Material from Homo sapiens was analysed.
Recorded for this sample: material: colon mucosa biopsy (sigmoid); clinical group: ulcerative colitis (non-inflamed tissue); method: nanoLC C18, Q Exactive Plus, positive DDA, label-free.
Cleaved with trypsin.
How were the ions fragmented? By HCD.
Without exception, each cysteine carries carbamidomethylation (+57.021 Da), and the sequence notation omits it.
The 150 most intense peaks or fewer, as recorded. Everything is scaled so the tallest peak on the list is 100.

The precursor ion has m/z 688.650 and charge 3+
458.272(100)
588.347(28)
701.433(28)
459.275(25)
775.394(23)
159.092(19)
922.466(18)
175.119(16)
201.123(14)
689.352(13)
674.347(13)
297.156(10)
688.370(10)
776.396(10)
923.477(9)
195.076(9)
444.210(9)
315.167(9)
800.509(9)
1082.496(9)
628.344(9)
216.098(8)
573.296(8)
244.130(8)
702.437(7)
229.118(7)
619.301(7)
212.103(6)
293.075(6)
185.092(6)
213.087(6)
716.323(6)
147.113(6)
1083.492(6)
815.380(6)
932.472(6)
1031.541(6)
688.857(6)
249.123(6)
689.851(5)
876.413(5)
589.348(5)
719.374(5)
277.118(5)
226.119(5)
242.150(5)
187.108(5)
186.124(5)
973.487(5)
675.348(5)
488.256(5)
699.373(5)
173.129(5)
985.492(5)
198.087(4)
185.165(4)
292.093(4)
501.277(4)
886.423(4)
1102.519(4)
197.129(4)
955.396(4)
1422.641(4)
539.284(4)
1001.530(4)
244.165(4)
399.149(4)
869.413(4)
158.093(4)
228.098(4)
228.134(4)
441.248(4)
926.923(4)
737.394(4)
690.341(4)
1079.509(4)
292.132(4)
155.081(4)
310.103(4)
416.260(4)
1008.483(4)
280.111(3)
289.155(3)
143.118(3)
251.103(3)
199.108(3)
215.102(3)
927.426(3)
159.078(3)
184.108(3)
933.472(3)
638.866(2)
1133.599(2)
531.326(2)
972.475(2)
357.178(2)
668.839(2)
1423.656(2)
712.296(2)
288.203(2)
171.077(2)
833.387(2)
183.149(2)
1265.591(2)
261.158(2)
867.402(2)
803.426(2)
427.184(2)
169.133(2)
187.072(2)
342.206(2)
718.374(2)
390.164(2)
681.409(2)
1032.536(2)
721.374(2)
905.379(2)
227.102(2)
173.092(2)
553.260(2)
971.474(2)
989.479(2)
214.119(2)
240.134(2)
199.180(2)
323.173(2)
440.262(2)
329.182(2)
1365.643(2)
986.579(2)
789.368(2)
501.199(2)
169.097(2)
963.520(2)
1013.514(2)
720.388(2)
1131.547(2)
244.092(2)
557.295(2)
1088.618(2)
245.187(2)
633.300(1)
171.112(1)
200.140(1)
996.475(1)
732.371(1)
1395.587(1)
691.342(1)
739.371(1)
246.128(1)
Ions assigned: 175.119 = y1 +R, 458.272 = y4 +PSV, 573.296 = y5 +D, 674.347 = y6 +T, 775.394 = y7 +T, 922.466 = y8 +F, 1082.496 = y9 +C, 1422.641 = y12 +GPW, 833.387 = y14^2 +DK, 212.103 = b2 +NP, 158.093 = y1-17, 440.262 = y4-18, 441.248 = y4-17, 195.076 = b2-17, 310.103 = b3-17, 184.108 = a2, 315.167 = int ADK, 399.149 = int PDAD, 159.092 = immonium W, 459.275 = y4 isotope, 675.348 = y6 isotope, 776.396 = y7 isotope, 923.477 = y8 isotope, 1083.492 = y9 isotope, 1423.656 = y12 isotope
Candidate: NPDADKGPWCFTTDPSVR picked at isotope +1 90%
Mods: only the fixed ones; Elemental formula: C89H131N25O30S; Explained intensity: 38%; Bonds covered: 10 of 17; From protein: Plasminogen (PLG, P00747); Protein positions: 428-445; Organism: Homo sapiens; Residues whose order the peaks leave open: N1-P2, D3-A4, D5-K6, G7-W9, P15-V17